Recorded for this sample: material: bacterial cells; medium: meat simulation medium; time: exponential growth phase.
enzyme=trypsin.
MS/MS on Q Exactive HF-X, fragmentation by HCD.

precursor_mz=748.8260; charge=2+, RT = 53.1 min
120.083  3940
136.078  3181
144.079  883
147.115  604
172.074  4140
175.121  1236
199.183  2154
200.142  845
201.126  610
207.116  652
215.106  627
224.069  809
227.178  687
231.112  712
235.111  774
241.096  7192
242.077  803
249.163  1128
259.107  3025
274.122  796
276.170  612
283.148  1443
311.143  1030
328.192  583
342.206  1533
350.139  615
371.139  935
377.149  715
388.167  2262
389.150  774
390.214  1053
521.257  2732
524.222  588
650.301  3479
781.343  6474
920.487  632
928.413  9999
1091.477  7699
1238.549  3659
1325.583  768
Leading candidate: NGSFYFMEMNTR
Estimated probability: 99%
Alternatives: none close
Molecular formula: C65H93N17O20S2 | Monoisotopic mass: 1495.6224 Da | Mass error: +10.0 ppm | Intensity explained: 82% | Bond coverage: 10 of 11 | Residues whose order the peaks leave open: N1-G2
Fragment matches: immonium F (120.083); immonium Y (136.078); a_2 (144.079); b_2 (172.074); y_1 (175.121); SF-28 internal (207.116); a_3 (231.112); SF internal (235.111); b_3-18 (241.096); b_3 (259.107); y_2 (276.170); FY-28 internal (283.148); FY internal (311.143); b_4-18 (388.167); b_4-17 (389.150); y_3 (390.214); y_4 (521.257); y_5 (650.301); y_6 (781.343); y_7 (928.413); y_8 (1091.477); y_9 (1238.549); y_10 (1325.583)